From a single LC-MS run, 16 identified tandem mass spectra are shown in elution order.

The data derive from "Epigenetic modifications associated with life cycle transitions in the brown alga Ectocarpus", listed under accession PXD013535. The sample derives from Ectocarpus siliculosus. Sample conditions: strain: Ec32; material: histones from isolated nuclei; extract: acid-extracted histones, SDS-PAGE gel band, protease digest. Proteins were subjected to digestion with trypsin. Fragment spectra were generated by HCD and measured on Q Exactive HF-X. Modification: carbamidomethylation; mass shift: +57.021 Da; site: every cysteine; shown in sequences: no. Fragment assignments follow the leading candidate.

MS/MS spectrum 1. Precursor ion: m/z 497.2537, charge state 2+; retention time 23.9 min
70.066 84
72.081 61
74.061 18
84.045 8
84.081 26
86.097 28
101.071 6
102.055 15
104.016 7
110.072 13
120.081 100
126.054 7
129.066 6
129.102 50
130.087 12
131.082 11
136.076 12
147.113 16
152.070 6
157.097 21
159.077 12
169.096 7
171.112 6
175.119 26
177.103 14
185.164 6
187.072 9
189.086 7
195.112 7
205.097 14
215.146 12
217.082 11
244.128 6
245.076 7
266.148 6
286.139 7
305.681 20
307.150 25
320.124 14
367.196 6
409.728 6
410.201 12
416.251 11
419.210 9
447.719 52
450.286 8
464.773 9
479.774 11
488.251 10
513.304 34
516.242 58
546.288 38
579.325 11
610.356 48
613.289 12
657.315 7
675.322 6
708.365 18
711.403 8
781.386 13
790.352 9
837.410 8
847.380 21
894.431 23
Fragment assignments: 175.12 -> y_1 +R; 450.29 -> y_3 +FK; 579.33 -> y_4 +E; 708.37 -> y_5 +E; 837.41 -> y_6 +E; 419.21 -> y_6++; 894.43 -> y_7 +G; 447.72 -> y_7++; 157.10 -> b_2 +VG; 286.14 -> b_3 +E; 410.20 -> b_7++; 129.10 -> a_2; 488.25 -> precursor-H2O++; 72.08 -> imm(V); 84.05 -> imm(E-H2O); 84.08 -> imm(K-NH3); 102.06 -> imm(E); 120.08 -> imm(F)
Best hit: VGEEEFKR
Posterior probability: 99%
Mods: none
Molecular formula: C43H68N12O15
Matched intensity: 40%
Species: Ectocarpus siliculosus
Further peaks fit a co-eluting peptide: KDSGGAPPATPPPATK/3 at m/z 497.93, with 147.11 -> y_1; 244.13 -> b_2; 416.25 -> y_4; 513.30 -> y_5; 516.24 -> b_6; 610.36 -> y_6; 711.40 -> y_7; 781.39 -> b_9

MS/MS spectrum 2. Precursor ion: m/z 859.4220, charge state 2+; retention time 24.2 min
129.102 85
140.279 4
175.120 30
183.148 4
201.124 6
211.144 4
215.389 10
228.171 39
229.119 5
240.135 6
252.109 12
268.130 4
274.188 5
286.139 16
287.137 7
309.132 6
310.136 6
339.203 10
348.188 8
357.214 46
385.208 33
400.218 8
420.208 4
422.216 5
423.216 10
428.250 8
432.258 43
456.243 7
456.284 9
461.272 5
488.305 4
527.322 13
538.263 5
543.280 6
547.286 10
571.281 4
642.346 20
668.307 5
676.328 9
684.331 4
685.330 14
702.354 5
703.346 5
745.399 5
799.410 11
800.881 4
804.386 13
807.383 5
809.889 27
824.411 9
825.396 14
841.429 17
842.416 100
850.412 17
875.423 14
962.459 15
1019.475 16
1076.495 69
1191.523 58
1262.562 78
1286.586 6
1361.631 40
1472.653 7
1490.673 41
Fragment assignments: 175.12 -> y_1 +R; 274.19 -> y_2 +V; 432.26 -> y_4 +GT; 547.29 -> y_5 +D; 676.33 -> y_6 +E; 804.39 -> y_7 +Q; 875.42 -> y_8 +A; 962.46 -> y_9 +S; 1019.48 -> y_10 +G; 1076.50 -> y_11 +G; 1191.52 -> y_12 +D; 1262.56 -> y_13 +A; 1361.63 -> y_14 +V; 1490.67 -> y_15 +E; 809.89 -> y_16++ +K; 228.17 -> b_2 +VK; 357.21 -> b_3 +E; 456.28 -> b_4 +V; 527.32 -> b_5 +A; 642.35 -> b_6 +D; 422.22 -> b_9++ +GGS; 1286.59 -> b_13; 1472.65 -> y_15-H2O; 800.88 -> y_16-H2O++; 211.14 -> b_2-NH3; 339.20 -> b_3-H2O; 850.41 -> precursor-H2O++; 201.12 -> internal-TV; 229.12 -> internal-EV; 286.14 -> internal-VAD; 287.14 -> internal-SAQ; 428.25 -> internal-KEVA
Best hit: VKEVADGGSAQEDGTVR
Posterior probability: 99%
Mods: none
Molecular formula: C69H116N22O29
Matched intensity: 62%
Species: Ectocarpus siliculosus

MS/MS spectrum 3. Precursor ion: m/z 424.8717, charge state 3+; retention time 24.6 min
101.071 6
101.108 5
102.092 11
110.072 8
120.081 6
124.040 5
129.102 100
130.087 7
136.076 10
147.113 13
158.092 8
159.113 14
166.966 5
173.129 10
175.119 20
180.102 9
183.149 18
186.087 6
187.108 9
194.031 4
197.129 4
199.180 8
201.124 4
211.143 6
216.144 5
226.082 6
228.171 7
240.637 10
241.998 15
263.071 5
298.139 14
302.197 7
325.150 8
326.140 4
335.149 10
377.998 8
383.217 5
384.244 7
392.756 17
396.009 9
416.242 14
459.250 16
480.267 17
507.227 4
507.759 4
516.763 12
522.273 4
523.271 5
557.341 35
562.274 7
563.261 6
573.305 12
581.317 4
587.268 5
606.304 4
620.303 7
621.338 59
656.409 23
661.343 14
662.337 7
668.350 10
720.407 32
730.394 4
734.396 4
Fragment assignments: 175.12 -> y_1 +R; 383.22 -> y_3 +HA; 480.27 -> y_4 +P; 240.64 -> y_4++; 581.32 -> y_5 +T; 668.35 -> y_6 +S; 263.07 -> b_2 +M(ox)D; 158.09 -> y_1-NH3; 110.07 -> imm(H)
Best hit: M(ox)DTGAISTPHAR
Posterior probability: 90%
Mods: oxidation on M1
Molecular formula: C51H85N17O19S
Matched intensity: 12%

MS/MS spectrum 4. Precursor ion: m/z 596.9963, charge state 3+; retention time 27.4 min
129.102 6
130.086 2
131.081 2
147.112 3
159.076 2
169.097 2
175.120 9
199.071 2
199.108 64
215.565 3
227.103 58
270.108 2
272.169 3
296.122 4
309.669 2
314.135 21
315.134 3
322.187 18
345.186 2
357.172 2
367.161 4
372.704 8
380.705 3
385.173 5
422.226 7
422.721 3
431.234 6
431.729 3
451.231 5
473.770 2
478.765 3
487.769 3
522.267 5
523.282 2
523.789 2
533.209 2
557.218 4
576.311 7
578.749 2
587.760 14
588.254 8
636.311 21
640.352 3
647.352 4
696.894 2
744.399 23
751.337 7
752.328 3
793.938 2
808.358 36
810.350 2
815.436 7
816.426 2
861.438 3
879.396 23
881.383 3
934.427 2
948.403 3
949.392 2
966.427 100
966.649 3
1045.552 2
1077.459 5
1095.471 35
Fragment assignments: 175.12 -> y_1 +R; 576.31 -> y_6; 647.35 -> y_7 +A; 744.40 -> y_8 +P; 372.70 -> y_8++; 815.44 -> y_9 +A; 309.67 -> b_6++; 345.19 -> b_7++ +A; 380.71 -> b_8++ +A; 431.23 -> b_9++ +T; 487.77 -> b_10++ +I; 422.23 -> b_9-H2O++; 422.72 -> b_9-NH3++; 478.77 -> b_10-H2O++
Best hit: KPPTGHAATIAPASAVGSR
Posterior probability: 90%
Mods: none
Molecular formula: C77H129N25O24
Matched intensity: 14%
Species: Ectocarpus siliculosus

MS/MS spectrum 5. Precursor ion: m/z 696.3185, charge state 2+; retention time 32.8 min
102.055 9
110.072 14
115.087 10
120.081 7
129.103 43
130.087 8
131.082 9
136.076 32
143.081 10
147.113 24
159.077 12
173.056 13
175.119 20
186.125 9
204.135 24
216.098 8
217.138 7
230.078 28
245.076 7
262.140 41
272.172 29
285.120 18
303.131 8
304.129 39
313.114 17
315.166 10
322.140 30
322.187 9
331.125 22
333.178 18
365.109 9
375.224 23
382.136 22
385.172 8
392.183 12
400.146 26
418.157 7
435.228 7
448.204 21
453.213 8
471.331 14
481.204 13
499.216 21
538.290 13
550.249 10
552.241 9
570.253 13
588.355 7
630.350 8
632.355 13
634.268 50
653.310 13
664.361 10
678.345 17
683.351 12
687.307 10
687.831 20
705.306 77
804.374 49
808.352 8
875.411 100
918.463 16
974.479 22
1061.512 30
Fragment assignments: 147.11 -> y_1 +K; 204.14 -> y_2 +G; 333.18 -> y_3 +E; 448.20 -> y_4 +D; 634.27 -> y_6 +GE; 705.31 -> y_7 +A; 804.37 -> y_8 +V; 875.41 -> y_9 +A; 974.48 -> y_10 +V; 1061.51 -> y_11 +S; 173.06 -> b_2 +DG; 230.08 -> b_3 +G; 331.13 -> b_4 +T; 418.16 -> b_5 +S; 129.10 -> y_1-H2O; 130.09 -> y_1-NH3; 186.13 -> y_2-H2O; 315.17 -> y_3-H2O; 313.11 -> b_4-H2O; 400.15 -> b_5-H2O; 499.22 -> b_6-H2O; 570.25 -> b_7-H2O; 303.13 -> a_4; 687.31 -> precursor-H2O++; 131.08 -> internal-GT-CO; 159.08 -> internal-GT; 216.10 -> internal-GGT; 245.08 -> internal-ED; 102.06 -> imm(E)
Best hit: DGGTSVAVAGEDEGK
Posterior probability: 99%
Mods: none
Molecular formula: C55H90N16O26
Matched intensity: 56%
Species: Ectocarpus siliculosus

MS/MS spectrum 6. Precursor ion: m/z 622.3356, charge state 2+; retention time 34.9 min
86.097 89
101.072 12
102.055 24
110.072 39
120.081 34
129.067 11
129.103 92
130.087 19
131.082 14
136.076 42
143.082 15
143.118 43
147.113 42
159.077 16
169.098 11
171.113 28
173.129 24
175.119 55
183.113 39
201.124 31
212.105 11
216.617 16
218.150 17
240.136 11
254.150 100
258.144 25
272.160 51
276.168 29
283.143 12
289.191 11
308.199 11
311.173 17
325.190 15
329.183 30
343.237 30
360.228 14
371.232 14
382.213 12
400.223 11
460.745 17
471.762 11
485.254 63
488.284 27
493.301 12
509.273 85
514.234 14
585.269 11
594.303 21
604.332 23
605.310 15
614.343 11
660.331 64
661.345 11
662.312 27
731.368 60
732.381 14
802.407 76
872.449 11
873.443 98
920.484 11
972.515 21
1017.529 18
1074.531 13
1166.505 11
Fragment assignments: 147.11 -> y_1 +K; 218.15 -> y_2 +A; 289.19 -> y_3 +A; 360.23 -> y_4 +A; 488.28 -> y_6 +GA; 660.33 -> y_8 +GD; 731.37 -> y_9 +A; 802.41 -> y_10 +A; 873.44 -> y_11 +A; 972.52 -> y_12 +V; 201.12 -> b_2 +LS; 272.16 -> b_3 +A; 371.23 -> b_4 +V; 129.10 -> y_1-H2O; 130.09 -> y_1-NH3; 183.11 -> b_2-H2O; 254.15 -> b_3-H2O; 173.13 -> a_2; 343.24 -> a_4; 101.07 -> internal-AG-CO; 129.07 -> internal-AG; 131.08 -> internal-SA-CO; 143.08 -> internal-AA; 143.12 -> internal-AV-CO; 159.08 -> internal-SA; 171.11 -> internal-AV; 240.14 -> internal-SAV-H2O; 258.14 -> internal-SAV; 329.18 -> internal-SAVA; 86.10 -> imm(L/I)
Best hit: LSAVAAAGDGAAAAK
Posterior probability: 99%
Mods: none
Molecular formula: C52H90N16O19
Matched intensity: 60%
Species: Ectocarpus siliculosus

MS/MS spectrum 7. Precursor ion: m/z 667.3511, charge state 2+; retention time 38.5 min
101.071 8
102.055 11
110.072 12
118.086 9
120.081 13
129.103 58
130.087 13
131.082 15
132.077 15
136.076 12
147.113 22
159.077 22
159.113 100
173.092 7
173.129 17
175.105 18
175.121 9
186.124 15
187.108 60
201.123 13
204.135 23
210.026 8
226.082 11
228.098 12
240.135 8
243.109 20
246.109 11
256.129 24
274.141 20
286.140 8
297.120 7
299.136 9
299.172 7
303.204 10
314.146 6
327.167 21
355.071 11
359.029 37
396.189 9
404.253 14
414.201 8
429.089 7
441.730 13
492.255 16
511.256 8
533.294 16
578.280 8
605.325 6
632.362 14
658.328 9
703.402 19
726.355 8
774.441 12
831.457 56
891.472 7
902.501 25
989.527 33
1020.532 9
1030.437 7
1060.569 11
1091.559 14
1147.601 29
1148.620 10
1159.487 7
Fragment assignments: 147.11 -> y_1 +K; 204.14 -> y_2 +G; 303.20 -> y_3 +V; 404.25 -> y_4 +T; 533.29 -> y_5 +E; 632.36 -> y_6 +V; 703.40 -> y_7 +A; 774.44 -> y_8 +A; 831.46 -> y_9 +G; 902.50 -> y_10 +A; 989.53 -> y_11 +S; 1060.57 -> y_12 +A; 1147.60 -> y_13 +S; 187.11 -> b_2 +SV; 274.14 -> b_3 +S; 129.10 -> y_1-H2O; 130.09 -> y_1-NH3; 186.12 -> y_2-H2O; 256.13 -> b_3-H2O; 327.17 -> b_4-H2O; 414.20 -> b_5-H2O; 159.11 -> a_2; 131.08 -> internal-SA-CO; 159.08 -> internal-SA; 173.13 -> internal-TV-CO; 201.12 -> internal-TV; 228.10 -> internal-SAS-H2O; 246.11 -> internal-SAS; 299.17 -> internal-GAAV; 102.06 -> imm(E)
Best hit: SVSASAGAAVETVGK
Posterior probability: 99%
Mods: none
Molecular formula: C55H96N16O22
Matched intensity: 66%
Species: Ectocarpus siliculosus

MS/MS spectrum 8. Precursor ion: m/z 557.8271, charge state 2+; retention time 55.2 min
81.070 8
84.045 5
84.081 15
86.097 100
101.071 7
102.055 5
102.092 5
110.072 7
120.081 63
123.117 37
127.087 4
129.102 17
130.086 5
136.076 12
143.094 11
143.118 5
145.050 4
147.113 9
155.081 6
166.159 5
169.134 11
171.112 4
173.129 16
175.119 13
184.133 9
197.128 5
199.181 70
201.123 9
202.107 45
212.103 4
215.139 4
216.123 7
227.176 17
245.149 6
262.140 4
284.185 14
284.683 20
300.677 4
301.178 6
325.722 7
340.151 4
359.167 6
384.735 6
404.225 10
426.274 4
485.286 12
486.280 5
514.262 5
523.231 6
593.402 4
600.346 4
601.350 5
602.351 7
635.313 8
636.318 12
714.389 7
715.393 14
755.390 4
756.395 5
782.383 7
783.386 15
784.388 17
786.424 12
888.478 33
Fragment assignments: 147.11 -> y_1 +K; 262.14 -> y_2 +D; 602.35 -> y_5 +NLL; 888.48 -> y_8 +SAQ; 227.18 -> b_2 +II; 129.10 -> y_1-H2O; 130.09 -> y_1-NH3; 199.18 -> a_2; 84.05 -> imm(Q-NH3); 84.08 -> imm(K-NH3); 86.10 -> imm(L/I); 101.07 -> imm(Q)
Best hit: IISAQNLLDK
Posterior probability: 90%
Mods: none
Molecular formula: C49H87N13O16
Matched intensity: 35%
Species: Ectocarpus siliculosus

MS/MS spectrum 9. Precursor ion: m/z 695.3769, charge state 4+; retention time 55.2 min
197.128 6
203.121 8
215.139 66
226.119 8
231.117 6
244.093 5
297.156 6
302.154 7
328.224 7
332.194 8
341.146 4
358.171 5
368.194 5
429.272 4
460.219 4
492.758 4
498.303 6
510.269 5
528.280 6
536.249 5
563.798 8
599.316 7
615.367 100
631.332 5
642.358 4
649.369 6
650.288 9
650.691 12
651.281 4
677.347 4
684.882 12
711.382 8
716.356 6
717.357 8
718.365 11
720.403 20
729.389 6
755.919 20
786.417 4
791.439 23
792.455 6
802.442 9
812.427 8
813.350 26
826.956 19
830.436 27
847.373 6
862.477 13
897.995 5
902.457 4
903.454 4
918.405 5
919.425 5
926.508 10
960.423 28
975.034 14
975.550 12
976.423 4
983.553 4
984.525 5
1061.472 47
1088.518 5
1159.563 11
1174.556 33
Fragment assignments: 332.19 -> y_4; 983.55 -> y_11; 649.37 -> y_14++ +SAR; 684.88 -> y_15++ +A; 720.40 -> y_16++ +A; 755.92 -> y_17++ +A; 791.44 -> y_18++ +A; 826.96 -> y_19++ +A; 862.48 -> y_20++ +A; 898.00 -> y_21++ +A; 926.51 -> y_22++ +G; 975.03 -> y_23++ +P; 498.30 -> b_4; 642.36 -> b_6 +SG; 729.39 -> b_7 +S; 830.44 -> b_8 +T; 492.76 -> b_10++ +PG; 528.28 -> b_11++ +A; 563.80 -> b_12++ +A; 599.32 -> b_13++ +A; 711.38 -> b_7-H2O; 812.43 -> b_8-H2O; 802.44 -> a_8; 226.12 -> internal-PGA; 297.16 -> internal-PGAA; 368.19 -> internal-PGAAA
Best hit: RELVSGSTPGAAAAAAASARPVGVALDGGAK
Posterior probability: 99%
Mods: none
Molecular formula: C117H200N38O40
Matched intensity: 35%
Species: Ectocarpus siliculosus
Further peaks fit a co-eluting peptide: TIITFYNCTQK/2 at m/z 694.85, with 215.14 -> b_2; 328.22 -> b_3; 429.27 -> b_4; 536.25 -> y_4; 960.42 -> y_7; 1061.47 -> y_8; 1174.56 -> y_9

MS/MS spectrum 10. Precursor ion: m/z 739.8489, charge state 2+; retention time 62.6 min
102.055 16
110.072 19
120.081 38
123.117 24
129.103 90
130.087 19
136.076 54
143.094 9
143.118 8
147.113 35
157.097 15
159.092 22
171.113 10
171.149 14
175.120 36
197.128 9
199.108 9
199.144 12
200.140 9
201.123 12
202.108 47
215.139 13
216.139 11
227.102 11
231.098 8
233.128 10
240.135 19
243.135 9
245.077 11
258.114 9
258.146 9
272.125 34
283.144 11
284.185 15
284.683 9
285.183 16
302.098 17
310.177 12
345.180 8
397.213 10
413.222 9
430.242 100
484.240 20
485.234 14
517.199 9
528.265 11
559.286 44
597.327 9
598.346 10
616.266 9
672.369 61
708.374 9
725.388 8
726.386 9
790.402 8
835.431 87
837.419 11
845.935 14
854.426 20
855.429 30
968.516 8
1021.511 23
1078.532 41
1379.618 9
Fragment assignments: 175.12 -> y_1 +R; 430.24 -> y_4 +PTG; 559.29 -> y_5 +E; 672.37 -> y_6 +L; 835.43 -> y_7 +Y; 1021.51 -> y_8 +W; 1078.53 -> y_9 +G; 1379.62 -> y_12 +GDE; 157.10 -> b_2 +VG; 272.13 -> b_3 +D; 129.10 -> a_2; 171.11 -> internal-PT-CO; 199.11 -> internal-PT; 215.14 -> internal-LE-CO; 227.10 -> internal-EP; 243.14 -> internal-LE; 245.08 -> internal-DE; 302.10 -> internal-GDE; 102.06 -> imm(E); 136.08 -> imm(Y); 159.09 -> imm(W)
Best hit: VGDEGWYLEPTGR
Posterior probability: 99%
Mods: none
Molecular formula: C66H95N17O22
Matched intensity: 54%
Species: Ectocarpus siliculosus

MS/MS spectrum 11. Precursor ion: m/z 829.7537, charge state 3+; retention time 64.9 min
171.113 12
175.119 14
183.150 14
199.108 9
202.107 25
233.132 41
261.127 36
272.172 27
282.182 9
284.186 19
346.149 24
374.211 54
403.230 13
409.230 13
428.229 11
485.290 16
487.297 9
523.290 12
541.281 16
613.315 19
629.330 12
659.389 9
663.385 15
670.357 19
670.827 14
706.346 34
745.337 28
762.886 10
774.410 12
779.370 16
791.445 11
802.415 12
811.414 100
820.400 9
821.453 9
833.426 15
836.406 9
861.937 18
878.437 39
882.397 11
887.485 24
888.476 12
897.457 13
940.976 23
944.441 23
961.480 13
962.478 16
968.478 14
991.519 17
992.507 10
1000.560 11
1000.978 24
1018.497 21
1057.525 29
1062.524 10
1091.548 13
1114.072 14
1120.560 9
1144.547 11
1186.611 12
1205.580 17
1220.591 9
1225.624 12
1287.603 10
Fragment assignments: 745.34 -> y_7; 882.40 -> y_8 +H; 1287.60 -> y_11 +YNK; 836.41 -> y_15++; 944.44 -> y_17++ +TD; 1000.98 -> y_18++ +L; 1057.53 -> y_19++ +L; 1114.07 -> y_20++ +I; 261.13 -> b_2 +M(ox)L; 374.21 -> b_3 +I; 487.30 -> b_4 +L; 233.13 -> a_2
Best hit: M(ox)LILLTDVEGVYNKHPDEEGAK
Posterior probability: 90%
Mods: oxidation on M1
Molecular formula: C109H175N27O37S
Matched intensity: 25%
Species: Ectocarpus siliculosus

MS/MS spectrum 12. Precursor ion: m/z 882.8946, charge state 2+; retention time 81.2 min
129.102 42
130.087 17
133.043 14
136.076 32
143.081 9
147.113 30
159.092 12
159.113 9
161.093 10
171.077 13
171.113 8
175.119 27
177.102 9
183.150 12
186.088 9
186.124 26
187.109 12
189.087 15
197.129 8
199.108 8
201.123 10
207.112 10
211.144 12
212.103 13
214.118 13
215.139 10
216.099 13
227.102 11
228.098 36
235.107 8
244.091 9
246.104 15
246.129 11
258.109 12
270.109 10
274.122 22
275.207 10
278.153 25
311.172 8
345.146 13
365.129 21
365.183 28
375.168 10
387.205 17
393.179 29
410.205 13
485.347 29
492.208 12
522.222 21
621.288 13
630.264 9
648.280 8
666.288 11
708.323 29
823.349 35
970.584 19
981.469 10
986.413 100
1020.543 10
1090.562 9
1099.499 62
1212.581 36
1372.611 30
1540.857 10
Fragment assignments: 147.11 -> y_1 +K; 278.15 -> y_2 +M; 522.22 -> y_4 +ED; 621.29 -> y_5 +V; 708.32 -> y_6 +S; 823.35 -> y_7 +D; 986.41 -> y_8 +Y; 1099.50 -> y_9 +I; 1212.58 -> y_10 +L; 189.09 -> b_2 +ST; 393.18 -> b_4 +GF; 666.29 -> b_6 +CL; 1372.61 -> b_12; 129.10 -> y_1-H2O; 130.09 -> y_1-NH3; 171.08 -> b_2-H2O; 228.10 -> b_3-H2O; 375.17 -> b_4-H2O; 648.28 -> b_6-H2O; 161.09 -> a_2; 365.18 -> a_4; 159.11 -> internal-SV-CO; 187.11 -> internal-SV; 246.13 -> internal-CL-CO; 274.12 -> internal-CL; 365.13 -> internal-GFC; 387.21 -> internal-CLI; 133.04 -> imm(C(cam)); 136.08 -> imm(Y)
Best hit: STGFCLIYDSVEDMK
Posterior probability: 99%
Mods: only the fixed ones
Molecular formula: C76H117N17O27S2
Matched intensity: 63%
Species: Ectocarpus siliculosus

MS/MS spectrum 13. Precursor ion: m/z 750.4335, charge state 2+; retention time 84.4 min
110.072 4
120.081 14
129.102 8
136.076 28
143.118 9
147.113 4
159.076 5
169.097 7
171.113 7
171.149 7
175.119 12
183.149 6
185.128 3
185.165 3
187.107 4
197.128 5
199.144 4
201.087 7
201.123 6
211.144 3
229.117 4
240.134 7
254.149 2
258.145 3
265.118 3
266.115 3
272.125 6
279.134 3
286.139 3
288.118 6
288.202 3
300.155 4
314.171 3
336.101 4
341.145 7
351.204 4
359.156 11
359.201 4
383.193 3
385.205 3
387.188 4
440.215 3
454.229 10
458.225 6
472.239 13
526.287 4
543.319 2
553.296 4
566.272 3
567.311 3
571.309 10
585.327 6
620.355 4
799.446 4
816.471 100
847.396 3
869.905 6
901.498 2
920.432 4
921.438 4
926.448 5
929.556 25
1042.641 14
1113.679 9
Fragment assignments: 175.12 -> y_1 +R; 288.20 -> y_2 +L; 620.36 -> y_5 +GFQ; 816.47 -> y_7 +PV; 929.56 -> y_8 +L; 1042.64 -> y_9 +L; 1113.68 -> y_10 +A; 187.11 -> b_2 +VS; 258.15 -> b_3 +A; 387.19 -> b_4 +E; 458.23 -> b_5 +A; 571.31 -> b_6 +L; 799.45 -> y_7-NH3; 169.10 -> b_2-H2O; 240.13 -> b_3-H2O; 440.22 -> b_5-H2O; 553.30 -> b_6-H2O; 159.08 -> internal-SA; 183.15 -> internal-LP-CO; 185.13 -> internal-AL; 197.13 -> internal-PV; 201.09 -> internal-AE; 211.14 -> internal-LP; 254.15 -> internal-PVG; 272.13 -> internal-AEA; 288.12 -> internal-SAE; 314.17 -> internal-EAL; 359.16 -> internal-SAEA; 385.21 -> internal-AEAL; 120.08 -> imm(F)
Best hit: VSAEALLPVGFQLR
Posterior probability: 99%
Mods: none
Molecular formula: C69H114N18O19
Matched intensity: 61%
Species: Ectocarpus siliculosus

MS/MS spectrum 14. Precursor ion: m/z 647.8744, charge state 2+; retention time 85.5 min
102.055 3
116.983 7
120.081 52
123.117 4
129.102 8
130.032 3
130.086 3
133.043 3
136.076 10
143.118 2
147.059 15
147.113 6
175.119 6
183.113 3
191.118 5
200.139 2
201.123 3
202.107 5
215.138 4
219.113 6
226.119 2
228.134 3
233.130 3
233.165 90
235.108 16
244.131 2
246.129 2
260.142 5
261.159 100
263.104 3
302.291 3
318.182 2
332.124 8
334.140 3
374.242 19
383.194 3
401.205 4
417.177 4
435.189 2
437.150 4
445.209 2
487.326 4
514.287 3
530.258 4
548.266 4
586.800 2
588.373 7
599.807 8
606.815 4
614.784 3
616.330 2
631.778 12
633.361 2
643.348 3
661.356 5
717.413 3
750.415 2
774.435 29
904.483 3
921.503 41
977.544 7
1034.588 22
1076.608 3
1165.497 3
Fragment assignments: 147.11 -> y_1 +K; 487.33 -> y_4 +LLN; 588.37 -> y_5 +T; 717.41 -> y_6 +E; 774.44 -> y_7 +G; 261.16 -> b_2 +LF; 374.24 -> b_3 +I; 921.50 -> b_8; 1034.59 -> b_9 +L; 129.10 -> y_1-H2O; 130.09 -> y_1-NH3; 244.13 -> y_2-NH3; 904.48 -> y_8-NH3; 233.17 -> a_2; 200.14 -> internal-LN-CO; 215.14 -> internal-TL; 228.13 -> internal-LN; 318.18 -> internal-IFG; 334.14 -> internal-FGE; 401.21 -> internal-GETL; 435.19 -> internal-FGET; 102.06 -> imm(E); 120.08 -> imm(F)
Best hit: LFIFGETLLNK
Posterior probability: 99%
Mods: none
Molecular formula: C63H99N13O16
Matched intensity: 68%
Species: Ectocarpus siliculosus

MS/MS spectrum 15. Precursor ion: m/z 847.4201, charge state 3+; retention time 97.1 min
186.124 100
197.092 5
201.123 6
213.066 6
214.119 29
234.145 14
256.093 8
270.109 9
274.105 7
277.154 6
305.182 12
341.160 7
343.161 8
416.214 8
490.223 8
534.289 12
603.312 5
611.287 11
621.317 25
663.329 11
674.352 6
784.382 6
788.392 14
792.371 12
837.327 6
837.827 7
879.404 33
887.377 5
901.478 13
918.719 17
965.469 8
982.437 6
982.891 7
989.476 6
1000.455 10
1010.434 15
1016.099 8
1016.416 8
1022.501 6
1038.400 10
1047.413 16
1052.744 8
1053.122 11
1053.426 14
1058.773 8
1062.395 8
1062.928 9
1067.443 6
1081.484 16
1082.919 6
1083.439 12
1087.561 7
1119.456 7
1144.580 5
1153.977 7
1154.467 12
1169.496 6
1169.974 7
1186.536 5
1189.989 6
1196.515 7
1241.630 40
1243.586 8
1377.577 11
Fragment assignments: 490.22 -> y_4; 603.31 -> y_5 +I; 674.35 -> y_6 +A; 788.39 -> y_7 +N; 901.48 -> y_8 +I; 1087.56 -> y_9 +W; 1144.58 -> y_10 +G; 1241.63 -> y_11 +P; 621.32 -> y_11++; 887.38 -> b_10; 1000.46 -> b_11 +I; 1186.54 -> b_12 +W; 982.44 -> b_11-H2O; 256.09 -> internal-GSE-H2O; 274.11 -> internal-GSE; 341.16 -> internal-PGW; 343.16 -> internal-SPAS
Best hit: ESPASAAGSEIWLPGWINAINNDK
Posterior probability: 90%
Mods: none
Molecular formula: C113H170N30O37
Matched intensity: 24%
Species: Ectocarpus siliculosus

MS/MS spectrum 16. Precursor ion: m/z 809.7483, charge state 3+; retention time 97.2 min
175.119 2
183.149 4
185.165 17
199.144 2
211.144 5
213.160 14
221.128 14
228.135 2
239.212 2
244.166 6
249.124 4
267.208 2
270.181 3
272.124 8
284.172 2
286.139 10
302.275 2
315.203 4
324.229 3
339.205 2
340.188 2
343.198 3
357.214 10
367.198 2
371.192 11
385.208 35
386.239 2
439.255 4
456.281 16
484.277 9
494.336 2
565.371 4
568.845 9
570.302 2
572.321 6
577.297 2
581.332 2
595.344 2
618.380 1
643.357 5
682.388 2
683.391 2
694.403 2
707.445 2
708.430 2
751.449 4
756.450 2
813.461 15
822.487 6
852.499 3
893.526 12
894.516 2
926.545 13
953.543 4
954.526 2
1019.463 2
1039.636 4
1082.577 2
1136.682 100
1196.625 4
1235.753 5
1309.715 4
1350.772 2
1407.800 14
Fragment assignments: 284.17 -> y_2 +HK; 682.39 -> y_6; 852.50 -> y_8 +GL; 953.54 -> y_9 +T; 1082.58 -> y_10 +E; 1196.63 -> y_11 +N; 1309.72 -> y_12 +I; 249.12 -> b_2 +TF; 1019.46 -> b_9; 221.13 -> a_2
Best hit: TFADNGLNWVINETGLDALVHK
Posterior probability: 90%
Mods: none
Molecular formula: C109H167N29O34
Matched intensity: 9%
Species: Ectocarpus siliculosus
Further peaks fit a co-eluting peptide: VLGDVPILGLAWAAPK/2 at m/z 810.48, with 213.16 -> b_2; 244.17 -> y_2; 270.18 -> b_3; 315.20 -> y_3; 385.21 -> b_4; 386.24 -> y_4; 484.28 -> b_5; 572.32 -> y_5; 581.33 -> b_6; 643.36 -> y_6; 813.46 -> y_8; 926.55 -> y_9; 1039.64 -> y_10; 1136.68 -> y_11; 1235.75 -> y_12; 1350.77 -> y_13; 1407.80 -> y_14